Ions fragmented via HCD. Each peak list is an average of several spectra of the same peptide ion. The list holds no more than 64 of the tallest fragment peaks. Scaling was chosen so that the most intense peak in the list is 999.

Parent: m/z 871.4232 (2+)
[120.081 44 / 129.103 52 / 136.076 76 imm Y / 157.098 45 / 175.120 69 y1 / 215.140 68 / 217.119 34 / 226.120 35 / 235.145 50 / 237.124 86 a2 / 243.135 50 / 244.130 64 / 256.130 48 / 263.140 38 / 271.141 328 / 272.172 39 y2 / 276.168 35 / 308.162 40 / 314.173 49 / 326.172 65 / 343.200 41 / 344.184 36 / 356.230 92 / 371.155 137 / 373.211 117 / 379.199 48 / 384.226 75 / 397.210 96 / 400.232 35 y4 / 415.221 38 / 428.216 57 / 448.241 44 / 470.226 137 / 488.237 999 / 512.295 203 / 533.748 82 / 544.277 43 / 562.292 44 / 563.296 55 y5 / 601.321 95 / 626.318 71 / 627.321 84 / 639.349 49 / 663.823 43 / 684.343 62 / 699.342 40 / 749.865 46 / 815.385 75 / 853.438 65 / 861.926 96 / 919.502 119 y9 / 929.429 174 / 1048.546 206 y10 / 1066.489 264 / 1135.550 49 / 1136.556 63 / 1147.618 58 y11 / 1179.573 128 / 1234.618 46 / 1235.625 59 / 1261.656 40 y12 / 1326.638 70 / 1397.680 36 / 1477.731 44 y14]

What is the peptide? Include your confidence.
TYDTNVEGSIVYGAPR, probability 0.99

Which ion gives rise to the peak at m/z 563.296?
m/z 563.296 corresponds to y5, i.e. the last 5 residues (YGAPR), charge 1+.

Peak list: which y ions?
y1, y2, y4, y5, y9, y10, y11, y12 and y14.